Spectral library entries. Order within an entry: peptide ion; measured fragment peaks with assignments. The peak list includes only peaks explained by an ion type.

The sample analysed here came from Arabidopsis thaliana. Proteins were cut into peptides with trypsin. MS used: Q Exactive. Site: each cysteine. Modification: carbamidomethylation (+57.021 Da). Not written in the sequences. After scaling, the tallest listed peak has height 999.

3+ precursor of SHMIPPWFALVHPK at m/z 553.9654
pk 120.08 999 = imm F
pk 129.10 234 = y1-H2O
pk 130.09 40 = y1-NH3
pk 147.11 111 = y1
pk 159.09 415 = imm W
pk 219.11 19 = int FA
pk 225.10 353 = b2
pk 226.16 43 = y2-H2O
pk 235.12 90 = b4(2+)
pk 237.14 39 = int VH
pk 244.17 357 = y2
pk 284.14 99 = int PW
pk 350.22 152 = int LVH
pk 356.14 631 = b3
pk 363.21 45 = y3-H2O
pk 421.26 183 = int ALVH
pk 469.22 619 = b4
pk 480.30 18 = y4
pk 566.28 248 = b5
pk 593.37 104 = y5
pk 664.42 239 = y6
pk 811.48 173 = y7
pk 849.41 126 = b7
Confidence: confident, 99%

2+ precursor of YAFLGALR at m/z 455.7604
pk 86.10 514 = imm L/I
pk 112.09 28 = imm R-NH3
pk 120.08 999 = imm F
pk 136.08 646 = imm Y
pk 143.12 156 = int LG-CO
pk 158.09 43 = y1-NH3
pk 171.11 67 = int LG
pk 175.12 229 = y1
pk 207.11 277 = a2
pk 235.11 129 = b2
pk 271.18 16 = y2-NH3
pk 416.26 184 = y4
pk 529.34 114 = y5
pk 676.41 145 = y6
pk 747.45 64 = y7
Confidence: confident, 99%

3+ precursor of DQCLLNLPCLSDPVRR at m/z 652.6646
pk 173.13 115 = int LS-CO
pk 175.12 641 = y1
pk 183.11 61 = int LS-H2O
pk 183.15 30 = int LP-CO
pk 200.14 72 = int LN-CO
pk 201.12 139 = int LS
pk 211.14 27 = int LP
pk 226.08 104 = b2-H2O
pk 227.07 97 = b2-NH3
pk 228.13 184 = int LN
pk 244.09 450 = b2
pk 246.13 284 = int CL-CO
pk 258.09 72 = int PC
pk 264.17 167 = y4(2+)
pk 274.12 150 = int CL
pk 341.22 60 = int LLN
pk 353.23 27 = int PVR
pk 387.10 55 = b3-NH3
pk 404.12 273 = b3
pk 510.32 239 = y4-NH3
pk 527.34 999 = y4
pk 541.78 93 = y9-NH3(2+)
pk 550.29 316 = y9(2+)
pk 573.24 439 = int PCLSD
pk 606.83 188 = y10(2+)
pk 663.86 204 = y11(2+)
pk 720.40 289 = y12(2+)
pk 776.93 203 = y13(2+)
pk 856.95 137 = y14(2+)
pk 857.45 217 = y14(2+)+i
pk 1082.54 220 = y9-NH3
pk 1099.57 130 = y9
Confidence: confident, 99%

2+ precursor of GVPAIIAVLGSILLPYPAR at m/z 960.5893
pk 136.08 275 = imm Y
pk 141.10 110 = int PA-CO
pk 169.10 637 = int PA
pk 175.12 244 = y1
pk 183.15 142 = int LP-CO
pk 197.13 62 = int VP
pk 201.12 28 = int SI
pk 211.15 66 = int LP
pk 227.18 26 = int II
pk 254.15 60 = b3
pk 282.18 587 = int PAI
pk 325.19 74 = b4
pk 326.18 238 = y3-NH3
pk 343.21 108 = y3
pk 395.27 181 = int PAII
pk 466.30 274 = int PAIIA
pk 565.37 156 = int PAIIAV
pk 586.30 130 = y5-NH3
pk 603.32 601 = y5
pk 622.39 152 = b7
pk 716.41 375 = y6
pk 721.46 26 = b8
pk 829.50 218 = y7
pk 942.58 54 = y8
pk 1029.62 163 = y9
pk 1086.63 999 = y10
pk 1199.72 642 = y11
pk 1298.78 359 = y12
pk 1369.82 485 = y13
pk 1482.91 441 = y14
Confidence: confident, 99%